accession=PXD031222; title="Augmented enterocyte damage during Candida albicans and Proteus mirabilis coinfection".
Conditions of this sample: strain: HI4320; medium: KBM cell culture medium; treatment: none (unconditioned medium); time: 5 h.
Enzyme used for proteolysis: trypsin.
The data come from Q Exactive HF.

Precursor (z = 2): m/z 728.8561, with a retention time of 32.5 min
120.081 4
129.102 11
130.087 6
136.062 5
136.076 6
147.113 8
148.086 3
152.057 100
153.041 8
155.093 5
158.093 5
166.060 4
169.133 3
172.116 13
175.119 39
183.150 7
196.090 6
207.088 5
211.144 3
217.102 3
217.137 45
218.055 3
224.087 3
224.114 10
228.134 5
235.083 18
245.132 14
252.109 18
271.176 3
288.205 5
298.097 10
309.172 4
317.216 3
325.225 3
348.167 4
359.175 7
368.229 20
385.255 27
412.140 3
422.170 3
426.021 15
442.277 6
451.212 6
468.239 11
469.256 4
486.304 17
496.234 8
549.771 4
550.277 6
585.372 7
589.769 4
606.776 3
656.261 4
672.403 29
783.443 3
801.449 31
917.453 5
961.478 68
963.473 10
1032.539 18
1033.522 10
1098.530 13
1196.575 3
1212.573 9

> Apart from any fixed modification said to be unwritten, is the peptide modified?
Yes, modified as follows: carbamidomethylation on C5.

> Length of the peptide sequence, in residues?
Number of residues: 12.

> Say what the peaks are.
158.093 = y1-NH3, 175.119 = y1, 183.150 = internal-PL-CO, 211.144 = internal-PL, 217.137 = a2, 224.114 = internal-NH-CO, 228.134 = internal-LN, 245.132 = b2, 252.109 = internal-NH, 271.176 = y2-NH3, 288.205 = y2, 298.097 = internal-HC[Carbamidomethyl], 359.175 = b3, 368.229 = y3-NH3, 385.255 = y3, 412.140 = internal-NHC[Carbamidomethyl], 468.239 = a4, 486.304 = y4, 496.234 = b4, 549.771 = y9^2, 585.372 = y5, 656.261 = b5, 672.403 = y6, 783.443 = y7-H2O, 801.449 = y7, 961.478 = y8, 1098.530 = y9, 1212.573 = y10

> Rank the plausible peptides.
MLNHC[Carbamidomethyl]ESVTPLR
ID confidence: very high, 99%

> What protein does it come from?
Enoyl-[acyl-carrier-protein] reductase [NADH] (fabI, B4EWL3, Proteus mirabilis), residues 206 to 217.

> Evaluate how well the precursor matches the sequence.
A theoretical m/z of 728.8554 puts the error at +1.0 ppm.

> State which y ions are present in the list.
y1, y2, y3, y4, y5, y6, y7, y8, y9 and y10.

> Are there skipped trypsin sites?
Missed sites: 0.